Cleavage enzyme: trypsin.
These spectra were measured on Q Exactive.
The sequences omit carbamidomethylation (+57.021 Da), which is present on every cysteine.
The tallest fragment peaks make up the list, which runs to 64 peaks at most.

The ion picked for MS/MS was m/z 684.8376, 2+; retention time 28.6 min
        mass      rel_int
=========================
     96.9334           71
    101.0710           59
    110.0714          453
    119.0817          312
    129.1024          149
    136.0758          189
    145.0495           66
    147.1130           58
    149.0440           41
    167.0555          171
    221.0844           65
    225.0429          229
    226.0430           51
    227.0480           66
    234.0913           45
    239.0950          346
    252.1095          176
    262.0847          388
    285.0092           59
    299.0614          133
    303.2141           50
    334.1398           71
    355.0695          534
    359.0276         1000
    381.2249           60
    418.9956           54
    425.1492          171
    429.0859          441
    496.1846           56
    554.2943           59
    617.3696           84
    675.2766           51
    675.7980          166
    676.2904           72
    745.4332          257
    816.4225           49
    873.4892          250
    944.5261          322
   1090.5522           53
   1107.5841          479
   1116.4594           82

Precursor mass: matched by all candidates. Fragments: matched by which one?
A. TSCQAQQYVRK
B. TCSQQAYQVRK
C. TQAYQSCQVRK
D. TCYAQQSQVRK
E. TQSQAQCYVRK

It is D, TCYAQQSQVRK. Compare the matched b and y ions: 2 for A, 5 for B, 2 for C, 11 for D and 2 for E.

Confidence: 0.99
Matched peaks: Q immonium 101.0710 | y1-H2O 129.1024 | Y immonium 136.0758 | y1 147.1130 | a2 234.0913 | b2 262.0847 | y2 303.2141 | b3 425.1492 | b4 496.1846 | y9²⁺ 554.2943 | y5 617.3696 | y6 745.4332 | y7 873.4892 | y8 944.5261 | y9-NH3 1090.5522 | y9 1107.5841